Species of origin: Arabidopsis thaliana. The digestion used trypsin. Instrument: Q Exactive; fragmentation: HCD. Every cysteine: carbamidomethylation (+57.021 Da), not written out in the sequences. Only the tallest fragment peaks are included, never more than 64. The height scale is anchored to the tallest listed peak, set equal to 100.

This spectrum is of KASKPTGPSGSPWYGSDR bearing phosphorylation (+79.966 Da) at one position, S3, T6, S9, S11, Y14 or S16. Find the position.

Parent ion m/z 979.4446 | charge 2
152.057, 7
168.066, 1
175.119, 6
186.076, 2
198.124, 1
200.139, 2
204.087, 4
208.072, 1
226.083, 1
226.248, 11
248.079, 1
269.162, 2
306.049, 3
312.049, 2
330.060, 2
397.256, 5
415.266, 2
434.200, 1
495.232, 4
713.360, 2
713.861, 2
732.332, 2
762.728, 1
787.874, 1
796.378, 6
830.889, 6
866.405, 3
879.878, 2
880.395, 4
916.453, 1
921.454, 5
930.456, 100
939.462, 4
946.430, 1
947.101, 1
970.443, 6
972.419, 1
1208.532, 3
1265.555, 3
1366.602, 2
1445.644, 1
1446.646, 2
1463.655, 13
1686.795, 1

A fit to b4 at 495.232, y15^2 at 796.378 and y14 at 1463.655 is obtained with S3 and not with T6. The assignment to S3 agrees with b4 at 495.232, y15^2 at 796.378 and y14 at 1463.655, while the assignment to S9 does not. A modification at S3 accounts for b4 at 495.232, y15^2 at 796.378 and y14 at 1463.655, whereas one at S11 does not. The position is S3, as in KAS(+79.97)KPTGPSGSPWYGSDR.

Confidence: 99%
Fragment ions: y1 = 175.119, y4 = 434.200, y7 = 880.395, y11 = 1208.532, y12 = 1265.555, y13 = 1366.602, y14 = 1463.655, y14^2 = 732.332, y15^2 = 796.378, y16^2 = 879.878, b2 = 200.139, b4 = 495.232, y14-H2O = 1445.644, y16-H3PO4^2 = 830.889, y17-H3PO4^2 = 866.405, b3-H3PO4 = 269.162, b4-H3PO4 = 397.256, b14-H3PO4^2 = 713.861, prec-H3PO4^2 = 930.456, prec-H2O^2 = 970.443, y14-H2O iso1 = 1446.646